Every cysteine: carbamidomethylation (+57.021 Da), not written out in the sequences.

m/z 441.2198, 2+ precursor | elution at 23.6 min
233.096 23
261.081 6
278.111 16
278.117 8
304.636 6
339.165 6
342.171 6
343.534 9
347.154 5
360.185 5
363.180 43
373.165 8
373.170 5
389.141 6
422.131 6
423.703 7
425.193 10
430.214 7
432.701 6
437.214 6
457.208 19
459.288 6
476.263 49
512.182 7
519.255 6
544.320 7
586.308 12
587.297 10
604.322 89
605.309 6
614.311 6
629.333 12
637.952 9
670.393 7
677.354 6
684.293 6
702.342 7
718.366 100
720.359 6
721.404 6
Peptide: YNQLMGR - secure, 99%
Mods: none; Molecular formula: C37H60N12O11S; Monoisotopic mass: 880.4225 Da; Share of listed intensity explained: 58%; Order not fixed by the main ion series: M5-R7
Identified fragments:
233.096 23 n/a
261.081 6 n/a
278.111 16 b2
278.117 8 n/a
304.636 6 n/a
339.165 6 n/a
342.171 6 n/a
343.534 9 n/a
347.154 5 n/a
360.185 5 n/a
363.180 43 y3
373.165 8 n/a
373.170 5 n/a
389.141 6 b3-17
422.131 6 n/a
423.703 7 n/a
425.193 10 n/a
430.214 7 int(QLMG)
432.701 6 parent-17^2
437.214 6 n/a
457.208 19 n/a
459.288 6 n/a
476.263 49 y4
512.182 7 n/a
519.255 6 b4
544.320 7 n/a
586.308 12 n/a
587.297 10 y5-17
604.322 89 y5
605.309 6 n/a
614.311 6 n/a
629.333 12 n/a
637.952 9 n/a
670.393 7 n/a
677.354 6 n/a
684.293 6 n/a
702.342 7 n/a
718.366 100 y6
720.359 6 n/a
721.404 6 n/a

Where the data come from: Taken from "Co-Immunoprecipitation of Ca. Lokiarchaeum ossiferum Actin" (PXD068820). The sample under study is from Candidatus Lokiarchaeum ossiferum. Experimental condition: material: formaldehyde-crosslinked cell lysate; treatment: anti-Lokiactin antibody pull-down; extract: immunoprecipitation, on-bead digest. The digest was prepared with trypsin. The instrument was timsTOF HT.